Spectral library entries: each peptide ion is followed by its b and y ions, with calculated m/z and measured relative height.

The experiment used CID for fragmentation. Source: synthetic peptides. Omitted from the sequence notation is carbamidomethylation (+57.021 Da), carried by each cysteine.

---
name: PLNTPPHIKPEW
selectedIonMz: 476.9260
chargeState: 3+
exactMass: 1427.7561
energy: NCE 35
mz_array: [205.097, 211.144, 280.147, 325.187, 334.140, 379.203, 405.219, 426.235, 431.193, 435.745, 453.745, 499.793, 502.272, 523.287, 548.319, 552.795, 559.287, 609.817, 612.840, 620.340, 666.359, 672.372, 757.399, 809.430, 870.483, 906.483, 998.578, 1003.536]
intensity_array: [800, 1500, 100, 500, 100, 1200, 800, 900, 1300, 200, 500, 200, 10000, 500, 200, 1200, 1100, 6099, 3000, 200, 3899, 1801, 200, 600, 200, 700, 100, 1100]
label: ["y1", "b2", "y4²⁺", "b3", "y2", "b7²⁺", "y6²⁺", "b4", "y3", "b8²⁺", "y7²⁺", "b9²⁺", "y8²⁺", "b5", "b10²⁺", "y9²⁺", "y4", "y10²⁺", "b11²⁺", "b6", "y11²⁺", "y5", "b7", "y6", "b8", "y7", "b9", "y8"]

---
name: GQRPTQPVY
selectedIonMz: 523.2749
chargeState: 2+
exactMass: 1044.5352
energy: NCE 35
mz_array: [182.081, 342.188, 378.202, 383.204, 432.738, 506.261, 540.289, 668.347, 704.361, 860.462, 864.469]
intensity_array: [400, 600, 2800, 600, 10000, 400, 200, 3999, 500, 100, 1200]
label: ["y1", "b3", "y3", "b7²⁺", "b8²⁺", "y4", "b5", "b6", "y6", "y7", "b8"]

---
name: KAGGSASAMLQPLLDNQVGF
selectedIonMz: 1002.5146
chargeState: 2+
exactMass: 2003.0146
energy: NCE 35
mz_array: [314.182, 322.176, 401.214, 437.726, 450.235, 472.251, 550.282, 559.283, 564.278, 606.824, 630.321, 663.366, 679.305, 720.879, 761.361, 777.901, 792.389, 841.930, 874.445, 891.464, 905.473, 919.975, 1099.556, 1130.584, 1212.641, 1243.668, 1325.725, 1374.709, 1440.752, 1445.746, 1532.778, 1554.794, 1603.815, 1682.853, 1804.890]
intensity_array: [100, 200, 200, 200, 500, 800, 200, 600, 1100, 200, 2100, 500, 3601, 200, 3301, 500, 4500, 3799, 9199, 10000, 900, 3101, 400, 4099, 3701, 1500, 8799, 1200, 2100, 400, 400, 900, 200, 300, 200]
label: ["b4", "y3", "b5", "b10²⁺", "y4", "b6", "b12²⁺", "b7", "y5", "b13²⁺", "b8", "b14²⁺", "y6", "b15²⁺", "b9", "b16²⁺", "y7", "b17²⁺", "b10", "b18²⁺", "y8", "b19²⁺", "b12", "y10", "b13", "y11", "b14", "y12", "b15", "y13", "y14", "b16", "y15", "b17", "y18"]

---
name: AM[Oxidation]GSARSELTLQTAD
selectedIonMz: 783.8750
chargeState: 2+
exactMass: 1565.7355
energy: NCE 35
mz_array: [306.130, 434.188, 510.743, 547.272, 567.293, 590.271, 602.812, 631.314, 646.328, 648.320, 674.839, 677.304, 681.838, 717.356, 748.357, 761.404, 806.346, 890.447, 919.430, 977.479, 1020.478, 1133.580, 1204.617, 1261.620, 1348.670, 1362.668]
intensity_array: [1395, 2325, 465, 1628, 1163, 930, 465, 3372, 233, 2094, 581, 814, 9653, 8374, 1047, 2673, 1628, 233, 5464, 465, 5347, 10000, 698, 5933, 581, 233]
label: ["y3", "y4", "b10²⁺", "y5", "y10²⁺", "b6", "y11²⁺", "b12²⁺", "y12²⁺", "y6", "y13²⁺", "b7", "b13²⁺", "b14²⁺", "y14²⁺", "y7", "b8", "y8", "b9", "y9", "b10", "y10", "y11", "b12", "y13", "b13"]